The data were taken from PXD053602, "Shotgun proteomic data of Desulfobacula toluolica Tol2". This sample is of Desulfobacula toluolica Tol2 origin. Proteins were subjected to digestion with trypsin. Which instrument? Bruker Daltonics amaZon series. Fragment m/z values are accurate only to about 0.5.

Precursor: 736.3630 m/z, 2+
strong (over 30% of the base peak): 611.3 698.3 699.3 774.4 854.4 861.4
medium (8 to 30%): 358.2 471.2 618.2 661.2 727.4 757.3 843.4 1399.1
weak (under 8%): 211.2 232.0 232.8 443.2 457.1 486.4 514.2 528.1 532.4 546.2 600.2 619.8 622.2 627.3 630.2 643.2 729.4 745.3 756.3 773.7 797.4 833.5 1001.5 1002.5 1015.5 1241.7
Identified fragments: 611.3 -> y7 | 698.3 -> y8 | 774.4 -> b7 | 861.4 -> b8 | 854.4 -> y10 | 699.3 -> y8 13C | 843.4 -> b8-H2O | 727.4 -> prec-H2O++ | 471.2 -> b4 | 618.2 -> b5 | 358.2 -> b3 | 797.4 -> y9 | 1001.5 -> y11 | 457.1 -> y5 | 756.3 -> b7-H2O | 514.2 -> y6 | 622.2 -> y13++ | 211.2 -> b2-H2O | 443.2 -> a4 | 600.2 -> b5-H2O | 1015.5 -> b10
Putative peptide: IDEIFGVSPGPGAGR [99%]
PTMs: none
Precursor error: -23.9 ppm
Matched intensity: 85%
Bond coverage: 9 of 14
Source protein: Pyridoxamine 5?-phosphate oxidase-related protein, FMN-binding (TOL2_C39150, K0NKJ5)
Protein positions: 113-127
Order not fixed by the main ion series: I1-D2, P11-R15